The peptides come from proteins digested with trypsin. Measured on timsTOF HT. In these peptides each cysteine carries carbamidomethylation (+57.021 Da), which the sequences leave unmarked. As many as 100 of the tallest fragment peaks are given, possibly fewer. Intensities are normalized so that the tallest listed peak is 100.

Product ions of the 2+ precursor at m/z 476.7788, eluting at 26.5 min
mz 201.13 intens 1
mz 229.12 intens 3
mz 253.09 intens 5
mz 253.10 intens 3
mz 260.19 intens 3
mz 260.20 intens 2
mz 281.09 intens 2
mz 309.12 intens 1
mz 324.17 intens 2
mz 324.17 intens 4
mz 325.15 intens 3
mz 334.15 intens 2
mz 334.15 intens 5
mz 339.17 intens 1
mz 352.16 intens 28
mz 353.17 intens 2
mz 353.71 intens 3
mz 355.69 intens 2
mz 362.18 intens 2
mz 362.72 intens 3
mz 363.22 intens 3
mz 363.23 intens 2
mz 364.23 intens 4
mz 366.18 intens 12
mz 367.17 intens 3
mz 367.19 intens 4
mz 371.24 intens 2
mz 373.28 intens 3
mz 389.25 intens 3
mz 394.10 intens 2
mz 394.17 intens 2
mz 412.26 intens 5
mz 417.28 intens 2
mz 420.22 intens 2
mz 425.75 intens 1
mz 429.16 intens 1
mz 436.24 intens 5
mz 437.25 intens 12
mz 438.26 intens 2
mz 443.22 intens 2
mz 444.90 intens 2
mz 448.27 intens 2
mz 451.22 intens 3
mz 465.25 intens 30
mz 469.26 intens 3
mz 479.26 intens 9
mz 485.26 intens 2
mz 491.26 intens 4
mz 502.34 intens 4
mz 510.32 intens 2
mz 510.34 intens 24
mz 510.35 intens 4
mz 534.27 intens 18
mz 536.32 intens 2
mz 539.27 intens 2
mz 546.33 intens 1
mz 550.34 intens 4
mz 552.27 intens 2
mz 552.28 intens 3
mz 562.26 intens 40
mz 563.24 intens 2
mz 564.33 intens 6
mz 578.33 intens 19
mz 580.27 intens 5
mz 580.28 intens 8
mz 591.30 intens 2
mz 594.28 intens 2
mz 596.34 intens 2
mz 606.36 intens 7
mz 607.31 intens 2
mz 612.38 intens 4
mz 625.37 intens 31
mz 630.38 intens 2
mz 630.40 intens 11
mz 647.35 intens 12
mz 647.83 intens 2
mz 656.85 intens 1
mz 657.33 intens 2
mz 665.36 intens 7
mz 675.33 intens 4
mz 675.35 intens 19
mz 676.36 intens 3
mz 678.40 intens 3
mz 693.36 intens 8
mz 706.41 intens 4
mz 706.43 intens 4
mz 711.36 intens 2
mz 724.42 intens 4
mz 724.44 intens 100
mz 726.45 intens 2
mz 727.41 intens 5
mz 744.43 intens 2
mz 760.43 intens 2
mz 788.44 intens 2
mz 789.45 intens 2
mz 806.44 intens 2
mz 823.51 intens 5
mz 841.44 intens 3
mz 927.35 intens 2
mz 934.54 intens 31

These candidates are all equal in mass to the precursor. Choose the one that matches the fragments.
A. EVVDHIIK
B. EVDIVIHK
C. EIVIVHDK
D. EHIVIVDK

Choose A, EVVDHIIK. Ion matches (b and y): 13 for A, 6 for B, 3 for C and 4 for D.

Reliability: high
Ions assigned: 229.12 -> b2 | 253.10 -> int(DH) | 260.19 -> y2 | 352.16 -> int(VDH) | 353.71 -> y6-H2O(2+) | 362.72 -> y6(2+) | 364.23 -> int(HII) | 366.18 -> int(DHI) | 373.28 -> y3 | 412.26 -> y7(2+) | 443.22 -> b4 | 465.25 -> int(VDHI) | 479.26 -> int(DHII) | 510.34 -> y4 | 552.28 -> a5 | 562.26 -> b5-H2O | 580.27 -> b5 | 625.37 -> y5 | 665.36 -> a6 | 675.35 -> b6-H2O | 693.36 -> b6 | 706.43 -> y6-H2O | 724.44 -> y6 | 788.44 -> b7-H2O | 806.44 -> b7 | 823.51 -> y7